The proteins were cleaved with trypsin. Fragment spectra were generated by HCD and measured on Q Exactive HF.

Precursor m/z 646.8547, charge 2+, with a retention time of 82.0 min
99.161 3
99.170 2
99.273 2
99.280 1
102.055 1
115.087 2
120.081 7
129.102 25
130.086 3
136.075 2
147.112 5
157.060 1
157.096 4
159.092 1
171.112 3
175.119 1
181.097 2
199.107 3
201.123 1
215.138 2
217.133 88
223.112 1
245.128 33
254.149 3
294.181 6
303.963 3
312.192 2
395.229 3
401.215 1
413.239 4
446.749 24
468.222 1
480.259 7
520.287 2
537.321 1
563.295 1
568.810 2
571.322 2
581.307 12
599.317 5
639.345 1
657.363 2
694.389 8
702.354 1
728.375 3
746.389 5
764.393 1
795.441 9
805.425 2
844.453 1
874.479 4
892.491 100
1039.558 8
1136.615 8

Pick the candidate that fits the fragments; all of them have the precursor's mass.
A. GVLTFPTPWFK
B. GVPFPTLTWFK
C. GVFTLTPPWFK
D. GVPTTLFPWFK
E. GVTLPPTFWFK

Option B: GVPFPTLTWFK.

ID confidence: high
What each peak is:
120.081 → immonium F
129.102 → a2
130.086 → y1-NH3
147.112 → y1
157.096 → b2
159.092 → immonium W
171.112 → PT-CO internal
181.097 → PT-H2O internal
199.107 → PT internal
215.138 → TL internal
217.133 → PF-CO internal
245.128 → PF internal
254.149 → b3
294.181 → y2
312.192 → PTL internal
401.215 → b4
413.239 → PTLT internal
446.749 → y7++
480.259 → y3
520.287 → y8++
563.295 → y4-H2O
568.810 → y9++
571.322 → a6
581.307 → y4
599.317 → b6
657.363 → PFPTLT internal
694.389 → y5
746.389 → PTLTWF internal
795.441 → y6
874.479 → y7-H2O
892.491 → y7
1039.558 → y8
1136.615 → y9